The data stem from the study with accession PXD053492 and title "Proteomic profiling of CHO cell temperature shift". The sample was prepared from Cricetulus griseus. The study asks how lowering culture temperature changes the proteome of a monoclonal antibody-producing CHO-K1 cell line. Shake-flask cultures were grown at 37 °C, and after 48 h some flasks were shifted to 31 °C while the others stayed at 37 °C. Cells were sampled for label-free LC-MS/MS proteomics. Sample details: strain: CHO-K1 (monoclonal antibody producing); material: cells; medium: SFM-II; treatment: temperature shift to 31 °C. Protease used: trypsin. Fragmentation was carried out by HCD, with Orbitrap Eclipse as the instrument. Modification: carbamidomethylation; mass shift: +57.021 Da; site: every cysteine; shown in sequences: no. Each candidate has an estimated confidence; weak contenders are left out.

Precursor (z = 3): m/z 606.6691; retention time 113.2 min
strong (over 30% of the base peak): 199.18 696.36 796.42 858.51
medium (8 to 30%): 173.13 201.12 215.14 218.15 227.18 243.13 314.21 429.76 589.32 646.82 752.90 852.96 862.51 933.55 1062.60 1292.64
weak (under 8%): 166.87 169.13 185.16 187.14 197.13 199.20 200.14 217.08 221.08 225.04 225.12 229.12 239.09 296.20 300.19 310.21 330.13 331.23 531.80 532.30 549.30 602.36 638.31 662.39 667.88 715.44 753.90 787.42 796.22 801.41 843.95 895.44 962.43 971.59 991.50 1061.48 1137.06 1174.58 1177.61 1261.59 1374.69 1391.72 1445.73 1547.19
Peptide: LLSLVDDEAFIRDIAK 99%
Error: -4.4 ppm | Explained intensity: 69% | Cleavages seen: 13 of 15 | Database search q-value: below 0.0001 | Measured neutral mass: 1816.985 Da | Stretches of unproven order: R12-D13, A15-K16
Marked peaks: y14++ 796.42, a2 199.18, y12++ 696.36, b2 227.18, y2-NH3 201.12, y11++ 646.82, y11 1292.64, y10++ 589.32, y15++ 852.96, y13++ 752.90, y2 218.15, y8 933.55, y7 862.51, b3 314.21, y9 1062.60, y12 1391.72, b3-H2O 296.20, y10 1177.61, y3 331.23, y14-H2O++ 787.42, y6 715.44, y9++ 531.80, y5 602.36, y12-NH3 1374.69, internal SLV 300.19, y2-H2O 200.14, internal DI 229.12, y15-H2O++ 843.95, y11-NH3++ 638.31, internal VDD 330.13
Probable second peptide in the scan: ELLPVLISAMK/2 at m/z 607.36, with b2 243.13, y5 549.30, y6 662.39, y8 858.51, y9 971.59